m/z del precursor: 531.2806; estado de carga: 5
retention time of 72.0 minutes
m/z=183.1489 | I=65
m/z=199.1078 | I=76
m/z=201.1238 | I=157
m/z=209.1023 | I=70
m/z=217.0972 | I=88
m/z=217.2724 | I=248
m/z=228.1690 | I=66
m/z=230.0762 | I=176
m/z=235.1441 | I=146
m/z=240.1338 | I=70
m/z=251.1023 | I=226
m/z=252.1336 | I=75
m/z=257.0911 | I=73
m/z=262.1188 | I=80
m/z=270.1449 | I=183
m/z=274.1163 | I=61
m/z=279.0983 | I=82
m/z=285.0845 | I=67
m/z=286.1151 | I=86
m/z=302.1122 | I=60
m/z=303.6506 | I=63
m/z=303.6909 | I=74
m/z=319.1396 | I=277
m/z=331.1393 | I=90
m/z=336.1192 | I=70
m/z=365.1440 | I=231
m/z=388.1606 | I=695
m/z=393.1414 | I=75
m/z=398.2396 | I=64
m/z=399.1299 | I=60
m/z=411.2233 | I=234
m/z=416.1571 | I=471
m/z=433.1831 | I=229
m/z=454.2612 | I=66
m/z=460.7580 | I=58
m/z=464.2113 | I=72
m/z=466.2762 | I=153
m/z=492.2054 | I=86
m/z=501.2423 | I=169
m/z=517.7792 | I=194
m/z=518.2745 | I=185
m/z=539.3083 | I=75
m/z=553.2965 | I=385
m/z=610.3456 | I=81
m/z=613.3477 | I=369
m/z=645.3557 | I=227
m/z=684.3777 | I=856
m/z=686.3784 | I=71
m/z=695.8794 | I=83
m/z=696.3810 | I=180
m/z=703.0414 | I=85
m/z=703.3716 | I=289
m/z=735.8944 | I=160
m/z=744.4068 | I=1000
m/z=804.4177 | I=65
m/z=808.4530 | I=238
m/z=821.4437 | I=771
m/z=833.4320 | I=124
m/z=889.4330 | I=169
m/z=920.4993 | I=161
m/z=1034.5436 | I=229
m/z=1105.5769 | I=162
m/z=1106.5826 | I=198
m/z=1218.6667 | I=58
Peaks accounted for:
y3 +YKR	466.2762
y4 +F	613.3477
y5 +A	684.3777
y6 +H	821.4437
y6^2	411.2233
y7 +V	920.4993
y7^2	460.7580
y8 +N	1034.5436
y8^2	517.7792
y9 +A	1105.5769
y9^2	553.2965
y10 +L	1218.6667
y11^2 +A	645.3557
y12^2 +T	695.8794
y13^2 +P	744.4068
y14^2 +K	808.4530
y14^3	539.3083
y19^3	703.0414
b3 +NGF	319.1396
b5 +GG	433.1831
y6-NH3	804.4177
y13-NH3^2	735.8944
b3-NH3	302.1122
b5-NH3	416.1571
int(PT)	199.1078
int(HA)	209.1023
int(VK)	228.1690
int(GGD)	230.0762
int(DY-CO)	251.1023
int(PTA-H2O)	252.1336
int(GFG)	262.1188
int(PTA)	270.1449
int(DY)	279.0983
int(GDY)	336.1192
int(GGDY)	393.1414
int(KPTA)	398.2396
int(PTALA)	454.2612
y9 iso1	1106.5826
Hits:
#1 NGFGGIGGDYVKPTALANVHAFYKR	firm, 99%
Modified residues: none | Formula: C122H182N34O33 | Mass error: +2.2 ppm | Bond coverage: 15 of 24 | Measured neutral mass: 2651.367 Da | Residues the ladder does not order: N1-F3, G7-V11, Y23-R25

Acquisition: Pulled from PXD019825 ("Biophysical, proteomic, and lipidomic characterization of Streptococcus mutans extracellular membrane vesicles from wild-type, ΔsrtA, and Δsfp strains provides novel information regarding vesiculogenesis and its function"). Derived from Streptococcus mutans serotype C. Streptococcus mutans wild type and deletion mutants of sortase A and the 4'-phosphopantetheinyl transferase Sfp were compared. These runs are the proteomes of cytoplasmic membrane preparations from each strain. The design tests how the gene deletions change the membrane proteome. Sample details: material: cytoplasmic membrane; medium: Terleckyj defined medium; genotype: wild type. Cleavage enzyme: trypsin. Mass spectrometer: Q Exactive HF.